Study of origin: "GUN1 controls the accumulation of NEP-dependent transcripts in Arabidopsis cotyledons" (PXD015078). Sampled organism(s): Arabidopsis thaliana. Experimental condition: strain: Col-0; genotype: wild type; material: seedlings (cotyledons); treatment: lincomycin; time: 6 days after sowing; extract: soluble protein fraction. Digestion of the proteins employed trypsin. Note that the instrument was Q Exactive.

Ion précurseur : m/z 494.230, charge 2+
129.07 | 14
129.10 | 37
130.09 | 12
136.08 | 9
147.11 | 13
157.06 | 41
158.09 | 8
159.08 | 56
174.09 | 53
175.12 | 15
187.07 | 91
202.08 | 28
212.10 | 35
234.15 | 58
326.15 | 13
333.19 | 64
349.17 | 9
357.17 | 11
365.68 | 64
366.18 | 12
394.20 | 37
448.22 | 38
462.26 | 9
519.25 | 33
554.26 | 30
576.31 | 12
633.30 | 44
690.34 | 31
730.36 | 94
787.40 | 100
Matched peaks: 175.12 (y1 +R); 333.19 (y3 +SA); 448.22 (y4 +N(deam)); 519.25 (y5 +A); 633.30 (y6 +N); 730.36 (y7 +P); 365.68 (y7(2+)); 187.07 (b2 +DA); 158.09 (y1-NH3); 357.17 (y7-NH3(2+)); 159.08 (a2); 212.10 (PN internal)
Best hit: DAAPNAN(deam)SAR
Estimated confidence: secure, 99%
Calculated monoisotopic mass: 986.4417 Da | Explained intensity: 52% | Cleavages seen: 7 of 9 | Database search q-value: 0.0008 | Residues the ladder does not order: D1-A2, S8-A9